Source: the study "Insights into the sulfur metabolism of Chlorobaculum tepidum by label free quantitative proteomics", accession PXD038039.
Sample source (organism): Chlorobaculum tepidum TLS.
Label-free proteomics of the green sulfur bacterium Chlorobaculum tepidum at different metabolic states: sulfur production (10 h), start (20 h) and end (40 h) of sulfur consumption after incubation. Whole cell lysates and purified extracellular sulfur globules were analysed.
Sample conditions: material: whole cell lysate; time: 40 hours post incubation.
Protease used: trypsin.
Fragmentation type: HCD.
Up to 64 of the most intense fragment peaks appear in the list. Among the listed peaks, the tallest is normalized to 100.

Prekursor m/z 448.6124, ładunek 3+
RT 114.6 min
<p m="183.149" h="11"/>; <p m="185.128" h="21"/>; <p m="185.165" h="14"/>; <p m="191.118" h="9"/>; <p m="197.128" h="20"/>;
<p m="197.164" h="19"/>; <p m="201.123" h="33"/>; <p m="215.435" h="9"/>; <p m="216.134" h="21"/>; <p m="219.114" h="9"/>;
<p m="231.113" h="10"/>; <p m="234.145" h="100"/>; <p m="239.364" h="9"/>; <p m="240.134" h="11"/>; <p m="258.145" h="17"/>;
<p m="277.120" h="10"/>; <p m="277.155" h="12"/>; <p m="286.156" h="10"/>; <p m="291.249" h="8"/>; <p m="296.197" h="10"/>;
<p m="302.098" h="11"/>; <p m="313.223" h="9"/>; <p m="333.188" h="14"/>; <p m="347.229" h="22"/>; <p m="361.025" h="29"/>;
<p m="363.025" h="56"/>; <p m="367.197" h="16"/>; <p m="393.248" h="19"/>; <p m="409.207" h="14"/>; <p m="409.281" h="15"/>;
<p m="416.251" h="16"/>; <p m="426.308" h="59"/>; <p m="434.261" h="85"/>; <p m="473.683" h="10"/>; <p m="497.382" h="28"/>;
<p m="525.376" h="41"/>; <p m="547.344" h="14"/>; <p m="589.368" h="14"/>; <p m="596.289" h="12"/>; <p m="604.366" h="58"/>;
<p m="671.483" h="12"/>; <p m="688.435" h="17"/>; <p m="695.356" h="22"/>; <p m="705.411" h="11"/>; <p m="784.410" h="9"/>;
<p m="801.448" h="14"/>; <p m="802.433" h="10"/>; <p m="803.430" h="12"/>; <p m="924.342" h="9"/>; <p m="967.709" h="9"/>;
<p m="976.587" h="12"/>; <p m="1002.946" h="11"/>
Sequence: KLALVNTGISISK
Estimated confidence: almost certain
Next best: -
Mods: none | Calculated mass: 1342.8184 Da | Error: -2.3 ppm | Explained intensity: 57% | Bond coverage: 9 of 12 | Source protein: Uncharacterized protein (CT0984, Q8KDR1) | Residues: 194-206 | Order not fixed by the main ion series: K1-A3, S12-K13
Assigned peaks: 234.145 [y2]; 347.229 [y3]; 434.261 [y4]; 547.344 [y5]; 604.366 [y6]; 705.411 [y7]; 313.223 [b3]; 426.308 [b4]; 525.376 [b5]; 216.134 [y2-H2O]; 416.251 [y4-H2O]; 801.448 [y8-H2O]; 802.433 [y8-NH3]; 296.197 [b3-NH3]; 409.281 [b4-NH3]; 497.382 [a5]; 185.128 [int. LA]; 201.123 [int. IS]; 240.134 [int. GIS-H2O]; 258.145 [int. GIS]